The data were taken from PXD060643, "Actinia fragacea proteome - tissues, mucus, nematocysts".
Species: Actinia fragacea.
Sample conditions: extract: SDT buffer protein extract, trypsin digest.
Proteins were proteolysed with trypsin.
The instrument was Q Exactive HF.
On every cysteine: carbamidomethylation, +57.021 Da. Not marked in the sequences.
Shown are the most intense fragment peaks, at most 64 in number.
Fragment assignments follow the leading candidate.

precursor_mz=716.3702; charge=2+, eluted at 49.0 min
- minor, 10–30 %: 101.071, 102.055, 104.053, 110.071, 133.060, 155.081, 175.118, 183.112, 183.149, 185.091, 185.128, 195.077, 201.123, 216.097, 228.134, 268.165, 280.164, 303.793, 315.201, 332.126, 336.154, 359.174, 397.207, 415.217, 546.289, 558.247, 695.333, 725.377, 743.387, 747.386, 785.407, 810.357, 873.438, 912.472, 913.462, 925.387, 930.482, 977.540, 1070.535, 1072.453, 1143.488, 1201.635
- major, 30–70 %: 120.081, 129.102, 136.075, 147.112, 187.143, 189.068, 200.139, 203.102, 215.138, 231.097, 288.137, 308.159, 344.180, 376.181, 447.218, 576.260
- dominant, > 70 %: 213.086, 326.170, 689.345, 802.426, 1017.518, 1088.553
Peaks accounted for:
- y9, 1017.518
- b3-H2O, 326.170
- b2-H2O, 213.086
- y6, 689.345
- y7, 802.426
- y10, 1088.553
- y4, 447.218
- y5, 576.260
- y1-H2O, 129.102
- y1, 147.112
- y3, 376.181
- int TL-CO, 187.143
- b2, 231.097
- b3, 344.180
- a2, 203.102
- int TL, 215.138
- y8, 930.482
- int SQ, 216.097
- b4-H2O, 397.207
- a1, 102.055
- y8-NH3, 913.462
- immonium Q, 101.071
- y8-H2O, 912.472
- int LA, 185.128
- y11, 1201.635
- b4, 415.217
- y10-H2O, 1070.535
- y5-H2O, 558.247
- y7-NH3, 785.407
- b7-H2O, 725.377
- b7, 743.387
Candidate peptides:
#1 ETLASQLLEANDK, probability 0.99
Modified residues: none
Formula: C60H102N16O24
Calculated monoisotopic mass: 1430.7253 Da
Precursor error: +0.4 ppm
Share of listed intensity explained: 62%
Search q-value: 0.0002
Protein: GRIP and coiled-coil domain-containing protein 2-like (LOC116301995, A0A6P8IJG5)
Protein positions: 804-816
Observed mass: 1430.726 Da